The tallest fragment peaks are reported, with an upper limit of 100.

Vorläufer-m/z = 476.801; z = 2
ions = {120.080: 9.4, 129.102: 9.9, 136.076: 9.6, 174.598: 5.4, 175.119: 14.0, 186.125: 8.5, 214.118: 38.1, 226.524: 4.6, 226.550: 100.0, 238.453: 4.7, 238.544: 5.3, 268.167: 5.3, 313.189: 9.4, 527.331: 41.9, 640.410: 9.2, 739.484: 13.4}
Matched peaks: y1 at 175.12 | y5 at 527.33 | y6 at 640.41 | y7 at 739.48 | b2 at 214.12 | b3 at 313.19 | a2 at 186.13
Proposed peptides:
1. VNVLPVVGR [99%]
Elemental formula: C43H77N13O11; Monoisotopic mass: 951.5866 Da; Intensity explained: 47%; Backbone bonds with an ion: 4 of 8; Order taken from the database: V1-N2, P5-G8

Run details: Species of origin: Fomitopsis pinicola. Enzymatic digestion was performed using trypsin. Analysis was carried out on Orbitrap Exploris 480.